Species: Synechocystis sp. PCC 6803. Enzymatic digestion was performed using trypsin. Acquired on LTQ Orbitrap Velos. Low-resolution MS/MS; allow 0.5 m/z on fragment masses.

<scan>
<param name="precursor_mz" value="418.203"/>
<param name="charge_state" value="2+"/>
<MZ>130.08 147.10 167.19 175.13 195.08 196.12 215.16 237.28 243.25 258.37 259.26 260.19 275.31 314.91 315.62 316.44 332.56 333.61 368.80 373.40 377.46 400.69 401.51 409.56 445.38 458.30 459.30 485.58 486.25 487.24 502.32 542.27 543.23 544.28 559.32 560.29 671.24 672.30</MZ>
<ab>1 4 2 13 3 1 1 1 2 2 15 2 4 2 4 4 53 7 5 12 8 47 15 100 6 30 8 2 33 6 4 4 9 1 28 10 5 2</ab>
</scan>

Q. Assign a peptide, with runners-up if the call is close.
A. {"EM(ox)GGIGQK": 0.99}

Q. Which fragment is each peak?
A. y1 (147.10), b2-H2O (259.26), y2 (275.31), y3 (332.56), p-H2O++ (409.56), y4 (445.38), b5-H2O (486.25), b5-H2O isotope (487.24), y5 (502.32), y6-NH3 (542.27), b6-H2O (543.23), b6-H2O isotope (544.28), y6 (559.32), y6 isotope (560.29), b7-H2O (671.24)

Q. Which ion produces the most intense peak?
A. The ion p-H2O++ accounts for m/z 409.56: the whole peptide after loss of water.

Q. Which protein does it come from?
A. NAD(P)H-quinone oxidoreductase chain 4-1 (ndhD1, P32421), residues 362 to 369.

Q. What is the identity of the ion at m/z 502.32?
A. The signal at m/z 502.32 is annotated y5: the last 5 residues (GIGQK), charge 1+.

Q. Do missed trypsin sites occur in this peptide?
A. No.